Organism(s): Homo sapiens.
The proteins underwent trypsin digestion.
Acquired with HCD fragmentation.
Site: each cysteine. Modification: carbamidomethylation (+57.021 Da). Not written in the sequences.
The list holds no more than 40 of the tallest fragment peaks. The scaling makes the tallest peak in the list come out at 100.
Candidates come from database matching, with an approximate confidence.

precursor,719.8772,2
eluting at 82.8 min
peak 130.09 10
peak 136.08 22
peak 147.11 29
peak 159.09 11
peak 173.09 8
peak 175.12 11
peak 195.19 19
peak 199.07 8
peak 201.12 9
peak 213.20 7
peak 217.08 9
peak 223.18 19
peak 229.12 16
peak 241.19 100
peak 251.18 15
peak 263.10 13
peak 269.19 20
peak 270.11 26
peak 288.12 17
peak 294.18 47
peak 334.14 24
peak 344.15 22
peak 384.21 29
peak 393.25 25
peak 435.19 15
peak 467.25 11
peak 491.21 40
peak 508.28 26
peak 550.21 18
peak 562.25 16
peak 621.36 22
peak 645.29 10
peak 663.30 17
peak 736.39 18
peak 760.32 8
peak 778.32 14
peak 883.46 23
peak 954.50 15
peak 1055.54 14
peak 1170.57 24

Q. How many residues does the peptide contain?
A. The peptide is 12 residues long.

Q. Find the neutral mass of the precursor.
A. The expression (m/z − 1.00728) × 2 evaluates to 1437.740 Da.

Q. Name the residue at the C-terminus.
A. K (lysine).

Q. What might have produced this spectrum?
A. (ac)-LLDTAFDLDVFK [firm]

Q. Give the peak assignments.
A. y1-NH3 = 130.09, y1 = 147.11, TA internal = 173.09, DT-H2O internal = 199.07, LD-CO internal = 201.12, DT internal = 217.08, LD internal = 229.12, a2 = 241.19, b2-H2O = 251.18, FD internal = 263.10, b2 = 269.19, DTA-H2O internal = 270.11, DTA internal = 288.12, y2 = 294.18, AFD internal = 334.14, DLD internal = 344.15, b3 = 384.21, y3 = 393.25, DTAF internal = 435.19, b4-H2O = 467.25, FDLD internal = 491.21, y4 = 508.28, y5 = 621.36, y6 = 736.39, y7 = 883.46, y8 = 954.50, y9 = 1055.54, y10 = 1170.57

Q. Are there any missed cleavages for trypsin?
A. Zero.

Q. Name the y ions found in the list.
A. y1, y2, y3, y4, y5, y6, y7, y8, y9 and y10.

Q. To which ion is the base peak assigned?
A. m/z 241.19 = a2; the first 2 residues (LL), charge 1+, minus CO.

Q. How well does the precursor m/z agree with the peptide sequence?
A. By calculation the m/z is 719.8769, which means an error of +0.5 ppm.